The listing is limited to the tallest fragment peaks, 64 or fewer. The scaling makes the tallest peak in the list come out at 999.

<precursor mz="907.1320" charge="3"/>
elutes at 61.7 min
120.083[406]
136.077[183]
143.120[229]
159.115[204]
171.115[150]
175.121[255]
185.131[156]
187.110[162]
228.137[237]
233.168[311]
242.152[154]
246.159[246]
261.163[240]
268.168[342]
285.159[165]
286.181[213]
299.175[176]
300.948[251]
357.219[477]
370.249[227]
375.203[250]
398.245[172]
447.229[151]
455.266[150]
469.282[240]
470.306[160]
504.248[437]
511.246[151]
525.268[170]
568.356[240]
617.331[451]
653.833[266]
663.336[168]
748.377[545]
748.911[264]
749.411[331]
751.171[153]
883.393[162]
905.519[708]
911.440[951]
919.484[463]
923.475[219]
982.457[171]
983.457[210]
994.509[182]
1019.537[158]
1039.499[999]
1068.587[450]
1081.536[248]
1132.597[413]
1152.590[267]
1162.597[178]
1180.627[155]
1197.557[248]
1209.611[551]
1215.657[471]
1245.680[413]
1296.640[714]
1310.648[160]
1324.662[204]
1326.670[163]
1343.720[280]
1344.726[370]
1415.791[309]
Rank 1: IFADPHEIASVSGVSGIQYMLEEAR
Match confidence: confident, 99%
Chemical formula: C120H187N31O39S | Theoretical neutral mass: 2718.3323 Da | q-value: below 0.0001 | Neutral mass: 2718.374 Da | Residues the ladder does not order: I1-F2, A3-D4, P5-I8, S12-G13
Ion assignments:
y1	175.121
y2	246.159
y3	375.203
y4	504.248
y5	617.331
y6	748.377
y7	911.440
y8	1039.499
y9	1152.590
y10	1209.611
y11	1296.640
b2	261.163
b4	447.229
b8	923.475
b9	994.509
b10	1081.536
b11	1180.627
b13	1324.662
y8-H2O^2	511.246
b6-H2O	663.336
b11-H2O	1162.597
b13-H2O^2	653.833
a2	233.168
internal-GI-CO	143.120
internal-SV-CO	159.115
internal-GI	171.115
internal-IA	185.131
internal-SV	187.110
internal-IQ	242.152
internal-GIQ	299.175
internal-VSGI	357.219
Imm-F	120.083
Imm-Y	136.077

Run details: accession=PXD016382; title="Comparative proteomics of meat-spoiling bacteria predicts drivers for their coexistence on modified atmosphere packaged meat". Conditions of this sample: material: bacterial cells; medium: meat simulation medium; time: exponential growth phase. The proteins were cleaved with trypsin. Which instrument and fragmentation? Q Exactive HF-X and HCD.